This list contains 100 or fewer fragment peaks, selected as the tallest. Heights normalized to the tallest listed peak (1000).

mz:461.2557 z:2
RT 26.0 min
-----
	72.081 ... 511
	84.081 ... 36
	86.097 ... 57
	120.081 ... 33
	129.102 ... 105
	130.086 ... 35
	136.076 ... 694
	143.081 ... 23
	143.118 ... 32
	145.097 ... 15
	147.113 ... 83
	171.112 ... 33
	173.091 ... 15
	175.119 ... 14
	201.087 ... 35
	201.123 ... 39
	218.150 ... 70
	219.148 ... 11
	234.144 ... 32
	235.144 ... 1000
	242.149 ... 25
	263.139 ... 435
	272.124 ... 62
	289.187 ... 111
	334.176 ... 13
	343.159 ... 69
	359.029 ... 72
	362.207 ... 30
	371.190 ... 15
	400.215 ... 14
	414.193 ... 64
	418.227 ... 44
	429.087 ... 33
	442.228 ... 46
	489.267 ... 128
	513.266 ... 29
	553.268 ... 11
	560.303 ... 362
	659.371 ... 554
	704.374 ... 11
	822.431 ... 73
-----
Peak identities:
ion	m/z
imm(V)	72.081
imm(K-NH3)	84.081
y1-H2O	129.102
y1-NH3	130.086
imm(Y)	136.076
int. AA	143.081
int. VA-CO	143.118
y1	147.113
int. VA	171.112
int. AE-CO	173.091
int. AE	201.087
y2-NH3	201.123
y2	218.150
a2	235.144
int. VAA	242.149
b2	263.139
int. AAE	272.124
y3	289.187
int. YVA	334.176
int. AAEA	343.159
b3	362.207
int. VAAE	371.190
y4-H2O	400.215
y4	418.227
y5	489.267
y6	560.303
y7	659.371
y8	822.431
Ranking: {"VYVAAEAAK": 0.99}
Mods: none
Precursor mass error: +0.1 ppm
Order not fixed by the main ion series: none

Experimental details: The digesting enzyme was trypsin.